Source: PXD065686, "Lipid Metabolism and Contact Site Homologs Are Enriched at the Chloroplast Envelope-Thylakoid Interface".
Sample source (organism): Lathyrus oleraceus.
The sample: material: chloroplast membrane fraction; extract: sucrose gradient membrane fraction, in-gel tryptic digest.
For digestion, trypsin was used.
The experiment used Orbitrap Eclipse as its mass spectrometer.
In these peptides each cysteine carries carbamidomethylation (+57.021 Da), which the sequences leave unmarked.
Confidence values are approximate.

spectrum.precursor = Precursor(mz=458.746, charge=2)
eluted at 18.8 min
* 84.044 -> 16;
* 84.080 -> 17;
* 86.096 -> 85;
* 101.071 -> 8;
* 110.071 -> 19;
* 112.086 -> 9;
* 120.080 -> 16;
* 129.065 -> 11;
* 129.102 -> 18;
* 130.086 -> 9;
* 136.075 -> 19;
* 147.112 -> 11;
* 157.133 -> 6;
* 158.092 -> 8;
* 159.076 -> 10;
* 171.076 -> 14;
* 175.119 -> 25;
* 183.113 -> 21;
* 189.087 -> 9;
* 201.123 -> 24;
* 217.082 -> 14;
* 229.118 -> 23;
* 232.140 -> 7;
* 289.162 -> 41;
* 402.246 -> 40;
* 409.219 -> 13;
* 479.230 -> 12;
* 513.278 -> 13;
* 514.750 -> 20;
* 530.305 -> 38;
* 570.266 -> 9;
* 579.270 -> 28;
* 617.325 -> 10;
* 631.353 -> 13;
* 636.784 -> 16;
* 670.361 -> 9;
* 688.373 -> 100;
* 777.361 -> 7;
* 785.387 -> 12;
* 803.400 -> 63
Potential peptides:
1. LN(+0.98)GTQIGGR (99%)
Matched intensity: 65%; Bond coverage: 8 of 8; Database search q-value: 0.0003; Organism: Pisum sativum; Measured neutral mass: 915.477 Da
Annotation: imm(Q-NH3) (84.04) | imm(L/I) (86.10) | imm(Q) (101.07) | imm(R-NH3) (112.09) | y1-NH3 (158.09) | internal-GT (159.08) | y1 (175.12) | a2 (201.12) | b2 (229.12) | y2 (232.14) | y3 (289.16) | y4 (402.25) | y5-NH3 (513.28) | y5 (530.31) | y6 (631.35) | y7-H2O (670.36) | y7 (688.37) | y8-H2O (785.39) | y8 (803.40)